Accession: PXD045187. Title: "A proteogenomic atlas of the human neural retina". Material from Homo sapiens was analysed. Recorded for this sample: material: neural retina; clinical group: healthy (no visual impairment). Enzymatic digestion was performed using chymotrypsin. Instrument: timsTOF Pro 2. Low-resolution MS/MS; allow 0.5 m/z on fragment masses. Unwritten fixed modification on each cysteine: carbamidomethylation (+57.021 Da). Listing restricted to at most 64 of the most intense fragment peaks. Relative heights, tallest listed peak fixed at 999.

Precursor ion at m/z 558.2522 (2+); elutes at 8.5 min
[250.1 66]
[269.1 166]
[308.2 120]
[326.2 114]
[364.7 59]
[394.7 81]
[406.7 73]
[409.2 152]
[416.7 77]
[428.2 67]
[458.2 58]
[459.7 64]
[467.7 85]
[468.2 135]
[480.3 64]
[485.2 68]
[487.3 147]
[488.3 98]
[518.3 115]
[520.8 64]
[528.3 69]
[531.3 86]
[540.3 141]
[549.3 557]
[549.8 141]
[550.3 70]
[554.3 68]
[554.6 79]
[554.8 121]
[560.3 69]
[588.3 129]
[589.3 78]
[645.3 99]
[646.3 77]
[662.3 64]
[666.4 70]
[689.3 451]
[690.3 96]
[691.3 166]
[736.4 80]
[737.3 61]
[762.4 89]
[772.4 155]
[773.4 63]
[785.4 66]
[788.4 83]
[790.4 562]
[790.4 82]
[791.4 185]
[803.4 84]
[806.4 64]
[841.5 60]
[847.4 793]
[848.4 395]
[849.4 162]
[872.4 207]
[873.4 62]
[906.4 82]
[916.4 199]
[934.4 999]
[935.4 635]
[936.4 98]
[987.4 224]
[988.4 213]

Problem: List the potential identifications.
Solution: GADSRTTTGSY
Match probability: 99%

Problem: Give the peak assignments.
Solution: b10 at 934.4 | b9 at 847.4 | b10 isotope at 935.4 | b8 at 790.4 | parent-H2O++ at 549.3 | b7 at 689.3 | b9 isotope at 848.4 | y9 at 987.4 | y8 at 872.4 | b10-H2O at 916.4 | y2 at 269.1 | b8-H2O at 772.4 | y4-H2O at 409.2 | b5 at 487.3 | b6 at 588.3 | y3-H2O at 308.2 | y3 at 326.2 | b7 isotope at 690.3 | a8 at 762.4 | b10++ at 467.7 | a10 at 906.4 | a6 at 560.3 | y5 at 528.3 | y7 at 785.4 | y8 isotope at 873.4

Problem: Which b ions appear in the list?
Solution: b5, b6, b7, b8, b9 and b10.

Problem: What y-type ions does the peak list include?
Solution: y2, y3, y5, y7, y8 and y9.

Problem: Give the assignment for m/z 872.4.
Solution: The ion observed at m/z 872.4 is y8. It represents the last 8 residues (SRTTTGSY), charge 1+.